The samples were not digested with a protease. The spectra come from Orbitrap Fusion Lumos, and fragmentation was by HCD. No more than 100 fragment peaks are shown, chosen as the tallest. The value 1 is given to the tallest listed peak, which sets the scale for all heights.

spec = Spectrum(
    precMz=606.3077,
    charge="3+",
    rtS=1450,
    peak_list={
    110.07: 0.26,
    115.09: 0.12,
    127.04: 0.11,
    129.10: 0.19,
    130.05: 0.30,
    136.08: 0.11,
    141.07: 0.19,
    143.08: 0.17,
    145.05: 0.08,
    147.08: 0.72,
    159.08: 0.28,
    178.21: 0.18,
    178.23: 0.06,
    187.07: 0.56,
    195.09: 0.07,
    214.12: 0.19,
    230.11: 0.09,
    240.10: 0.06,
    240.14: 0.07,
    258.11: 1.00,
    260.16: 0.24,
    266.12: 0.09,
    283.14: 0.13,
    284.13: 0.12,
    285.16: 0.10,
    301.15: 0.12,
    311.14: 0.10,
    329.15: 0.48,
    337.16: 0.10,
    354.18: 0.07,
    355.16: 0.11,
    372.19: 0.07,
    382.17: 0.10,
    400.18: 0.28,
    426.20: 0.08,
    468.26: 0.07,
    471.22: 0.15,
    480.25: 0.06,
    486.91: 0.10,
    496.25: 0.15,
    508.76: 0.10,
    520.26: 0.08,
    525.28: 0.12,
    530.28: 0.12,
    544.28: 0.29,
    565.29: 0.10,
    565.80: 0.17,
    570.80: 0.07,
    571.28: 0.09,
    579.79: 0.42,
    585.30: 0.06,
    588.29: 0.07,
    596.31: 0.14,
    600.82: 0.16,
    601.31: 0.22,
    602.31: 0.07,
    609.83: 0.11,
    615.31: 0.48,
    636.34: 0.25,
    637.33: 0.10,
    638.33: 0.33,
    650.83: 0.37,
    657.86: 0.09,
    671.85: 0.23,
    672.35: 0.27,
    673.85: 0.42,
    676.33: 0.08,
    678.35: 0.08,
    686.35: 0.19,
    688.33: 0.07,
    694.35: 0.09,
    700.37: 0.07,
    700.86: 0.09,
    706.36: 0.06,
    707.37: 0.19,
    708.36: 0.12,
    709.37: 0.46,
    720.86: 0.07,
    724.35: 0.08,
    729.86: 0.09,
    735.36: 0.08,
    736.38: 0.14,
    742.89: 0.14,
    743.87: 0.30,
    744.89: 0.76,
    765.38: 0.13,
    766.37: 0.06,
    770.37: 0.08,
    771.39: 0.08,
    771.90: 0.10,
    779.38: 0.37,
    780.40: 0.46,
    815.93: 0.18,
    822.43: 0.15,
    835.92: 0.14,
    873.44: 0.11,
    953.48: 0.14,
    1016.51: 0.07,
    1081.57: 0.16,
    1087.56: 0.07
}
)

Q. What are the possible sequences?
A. ADAAAAAGHKTQQAGHAIQ (99%)

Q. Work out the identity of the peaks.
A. imm. H 110.07, int(AA-28) 115.09, y1-17 130.05, int(AA) 143.08, y1 147.08, a2 159.08, b2 187.07, int(GH) 195.09, int(AAA) 214.12, a3 230.11, b3-18 240.10, b3 258.11, y2 260.16, int(AGH) 266.12, int(AAAA) 285.16, a4 301.15, b4-18 311.14, b4 329.15, int(AAGH) 337.16, y7-17^2+ 354.18, a5 372.19, b5-18 382.17, b5 400.18, y4 468.26, b6 471.22, y5 525.28, y6 596.31, y11-18^2+ 600.82, y11-17^2+ 601.31, b13-18^2+ 602.31, y11^2+ 609.83, y12^2+ 638.33, y13^2+ 673.85, y14-18^2+ 700.37, y14-17^2+ 700.86, y14^2+ 709.37, y15-17^2+ 736.38, b16^2+ 743.87, y15^2+ 744.89, b17-18^2+ 770.37, y16-17^2+ 771.90, b17^2+ 779.38, y16^2+ 780.40, y17^2+ 815.93, b18^2+ 835.92, y18^2+ 873.44, y9 953.48, y10 1081.57

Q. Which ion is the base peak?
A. Ion: b3. m/z: 258.11. Corresponds to the first 3 residues (ADA), charge 1+.

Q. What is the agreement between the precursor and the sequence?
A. With a calculated m/z of 606.3065, the error comes to +2.0 ppm.

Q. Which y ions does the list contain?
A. y1, y2, y4, y5, y6, y9, y10, y11, y12, y13, y14, y15, y16, y17 and y18.